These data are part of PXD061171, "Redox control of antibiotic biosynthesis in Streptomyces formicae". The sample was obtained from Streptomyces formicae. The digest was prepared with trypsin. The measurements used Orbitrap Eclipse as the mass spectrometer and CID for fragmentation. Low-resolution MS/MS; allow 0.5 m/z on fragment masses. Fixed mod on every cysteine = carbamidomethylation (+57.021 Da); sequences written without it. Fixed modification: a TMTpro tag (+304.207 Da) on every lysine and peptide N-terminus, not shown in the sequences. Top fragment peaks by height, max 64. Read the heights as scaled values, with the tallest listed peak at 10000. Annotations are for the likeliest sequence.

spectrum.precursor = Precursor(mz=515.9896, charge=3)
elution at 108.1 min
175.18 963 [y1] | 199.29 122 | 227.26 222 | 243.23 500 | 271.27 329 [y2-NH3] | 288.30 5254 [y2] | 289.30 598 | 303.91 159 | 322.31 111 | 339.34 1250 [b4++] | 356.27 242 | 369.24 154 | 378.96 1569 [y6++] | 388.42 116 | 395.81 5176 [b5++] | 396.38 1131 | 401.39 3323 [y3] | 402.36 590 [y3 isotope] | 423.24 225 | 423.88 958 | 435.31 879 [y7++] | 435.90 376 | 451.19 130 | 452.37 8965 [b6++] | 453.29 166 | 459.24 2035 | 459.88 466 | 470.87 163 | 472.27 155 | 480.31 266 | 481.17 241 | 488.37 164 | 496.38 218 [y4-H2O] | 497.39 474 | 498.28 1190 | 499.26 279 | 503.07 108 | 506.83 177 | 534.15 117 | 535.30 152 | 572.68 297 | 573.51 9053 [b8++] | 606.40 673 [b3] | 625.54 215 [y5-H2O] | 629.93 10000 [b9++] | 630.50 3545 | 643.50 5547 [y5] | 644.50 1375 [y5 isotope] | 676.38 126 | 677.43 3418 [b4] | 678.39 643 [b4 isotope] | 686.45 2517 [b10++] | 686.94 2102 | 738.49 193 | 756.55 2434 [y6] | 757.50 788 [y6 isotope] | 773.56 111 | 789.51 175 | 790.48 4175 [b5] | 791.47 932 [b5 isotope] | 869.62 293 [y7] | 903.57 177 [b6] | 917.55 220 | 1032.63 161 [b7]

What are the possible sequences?
TEAALLELLLR (confidence 0.99)